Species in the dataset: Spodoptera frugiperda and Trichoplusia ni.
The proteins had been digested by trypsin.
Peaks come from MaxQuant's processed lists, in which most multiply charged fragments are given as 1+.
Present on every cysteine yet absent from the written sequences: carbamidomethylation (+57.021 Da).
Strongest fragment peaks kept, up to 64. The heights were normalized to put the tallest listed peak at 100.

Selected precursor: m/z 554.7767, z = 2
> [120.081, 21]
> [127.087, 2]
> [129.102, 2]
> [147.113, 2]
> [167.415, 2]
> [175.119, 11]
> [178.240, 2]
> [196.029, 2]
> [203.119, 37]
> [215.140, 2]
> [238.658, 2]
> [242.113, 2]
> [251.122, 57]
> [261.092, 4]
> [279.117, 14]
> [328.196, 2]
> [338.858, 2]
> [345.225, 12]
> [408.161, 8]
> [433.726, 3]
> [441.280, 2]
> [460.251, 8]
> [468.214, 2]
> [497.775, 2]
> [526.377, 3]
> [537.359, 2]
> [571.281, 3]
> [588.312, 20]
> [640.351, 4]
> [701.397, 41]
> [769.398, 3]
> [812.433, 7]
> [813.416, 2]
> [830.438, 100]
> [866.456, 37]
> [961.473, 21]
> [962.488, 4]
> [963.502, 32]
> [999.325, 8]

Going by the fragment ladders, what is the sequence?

A precursor at m/z 554.7767 with charge 2+ means a neutral mass of 1107.539 Da.

y-ion ladder, read starting at the C-terminus, from H2O plus a proton (19.018):
y1 175.119: +156.101 = R
y3 345.225: +170.106 = a gap consistent with A + V, or G + L/I
y4 460.251: +115.026 = D
y5 588.312: +128.061 = Q
y6 701.397: +113.085 = L/I
y7 830.438: +129.041 = E
y8 961.473: +131.035 = M
Remainder from the last y ion to MH+: 147.07 = F

b-ion ladder, read starting at the N-terminus, from a single proton (1.007):
b2 279.117: +278.110 = a gap consistent with D + Y, or F + M
b3 408.161: +129.044 = E

The steps fix FMELQD[gap 170.106]R, where a mass stands for residues that they leave open. L is written for L/I.

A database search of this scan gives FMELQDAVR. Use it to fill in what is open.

The gap of 170.106 is AV, calculated 170.106.
Its calculated mass is 1107.538 Da, and the precursor gives 1107.539.

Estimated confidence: confident
Labelled peaks: Imm-F at 120.081; y1 at 175.119; a2 at 251.122; int ME at 261.092; b2 at 279.117; y3-NH3 at 328.196; y3 at 345.225; b3 at 408.161; y4 at 460.251; y5-NH3 at 571.281; y5 at 588.312; y6 at 701.397; y7-H2O at 812.433; y7-NH3 at 813.416; y7 at 830.438; y8 at 961.473